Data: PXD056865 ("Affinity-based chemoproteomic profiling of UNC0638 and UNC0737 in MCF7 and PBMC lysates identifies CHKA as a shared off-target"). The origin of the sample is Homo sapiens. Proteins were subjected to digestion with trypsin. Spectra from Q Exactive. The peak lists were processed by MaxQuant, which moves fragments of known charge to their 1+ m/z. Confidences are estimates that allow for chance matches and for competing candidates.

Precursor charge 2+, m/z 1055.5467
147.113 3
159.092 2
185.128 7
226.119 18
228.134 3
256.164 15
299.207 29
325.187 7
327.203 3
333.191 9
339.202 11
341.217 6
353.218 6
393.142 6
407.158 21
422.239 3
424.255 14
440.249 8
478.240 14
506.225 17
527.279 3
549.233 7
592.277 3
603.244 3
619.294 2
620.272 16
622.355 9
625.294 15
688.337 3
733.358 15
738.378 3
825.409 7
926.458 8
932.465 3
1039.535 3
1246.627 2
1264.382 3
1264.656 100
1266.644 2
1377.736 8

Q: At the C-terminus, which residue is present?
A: The residue is lysine (K).

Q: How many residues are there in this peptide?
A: The peptide has 18 residues.

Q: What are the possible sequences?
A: LAAC[+47.9847]VNLIPQITSIYEWK
Confidence: probable, 90%

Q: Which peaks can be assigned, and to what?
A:
147.113 y1
333.191 y2
625.294 y4
738.378 y5
825.409 y6
926.458 y7
1039.535 y8
1264.656 y10
1377.736 y11
185.128 b2
256.164 b3
407.158 b4
506.225 b5
620.272 b6
733.358 b7
1246.627 y10-H2O
603.244 b6-NH3
592.277 a6
226.119 PQ internal
228.134 NL internal
327.203 VNL internal
339.202 IPQ internal
341.217 NLI internal
393.142 AAC[+47.9847]V internal
440.249 PQIT internal
527.279 PQITS internal
159.092 W immonium

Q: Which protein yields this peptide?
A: Protein CutA (CUTA, O60888), residues 93 to 110.

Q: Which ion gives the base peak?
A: m/z 1264.656 is assigned as y10, that is, the last 10 residues (PQITSIYEWK), charge 1+.

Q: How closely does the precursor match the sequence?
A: The calculated m/z comes out at 1055.5481, for an error of -1.3 ppm.

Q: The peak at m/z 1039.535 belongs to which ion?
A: The signal at m/z 1039.535 corresponds to y8, namely the last 8 residues (ITSIYEWK), charge 1+.